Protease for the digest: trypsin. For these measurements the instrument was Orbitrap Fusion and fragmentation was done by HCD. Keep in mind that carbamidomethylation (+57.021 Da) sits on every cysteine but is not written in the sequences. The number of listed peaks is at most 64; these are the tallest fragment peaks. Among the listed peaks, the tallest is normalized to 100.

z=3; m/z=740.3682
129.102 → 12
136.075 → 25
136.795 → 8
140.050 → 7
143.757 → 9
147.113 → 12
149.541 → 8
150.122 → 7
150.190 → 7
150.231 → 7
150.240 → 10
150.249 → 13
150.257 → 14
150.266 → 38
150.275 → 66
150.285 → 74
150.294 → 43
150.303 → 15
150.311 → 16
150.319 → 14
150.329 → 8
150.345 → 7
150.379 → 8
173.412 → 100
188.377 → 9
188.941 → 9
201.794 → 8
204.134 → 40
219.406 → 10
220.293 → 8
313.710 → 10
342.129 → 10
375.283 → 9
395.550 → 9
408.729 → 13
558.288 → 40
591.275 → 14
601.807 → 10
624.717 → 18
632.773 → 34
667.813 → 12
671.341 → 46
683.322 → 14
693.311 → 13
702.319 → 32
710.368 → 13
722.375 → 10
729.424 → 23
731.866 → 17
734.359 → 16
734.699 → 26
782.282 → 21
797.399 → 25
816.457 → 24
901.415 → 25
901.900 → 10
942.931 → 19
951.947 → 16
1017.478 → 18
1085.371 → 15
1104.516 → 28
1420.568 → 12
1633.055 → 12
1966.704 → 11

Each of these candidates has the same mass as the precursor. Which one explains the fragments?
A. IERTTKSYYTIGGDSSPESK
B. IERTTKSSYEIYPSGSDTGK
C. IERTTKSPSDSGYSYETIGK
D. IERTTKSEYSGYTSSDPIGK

Pick C, IERTTKSPSDSGYSYETIGK. Matched b and y ions per candidate: 5 for A, 6 for B, 14 for C and 7 for D.

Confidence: 99%
What each peak is:
147.11,y1
204.13,y2
710.37,y6
797.40,y7
1017.48,y9
1104.52,y10
702.32,y13++
729.42,b6
816.46,b7
408.73,b7++
558.29,b10++
601.81,b11++
901.42,b16++
951.95,b17++
129.10,y1-H2O
693.31,y13-H2O++
942.93,b17-H2O++
734.36,prec-H2O+++
734.70,prec-NH3+++
136.08,imm Y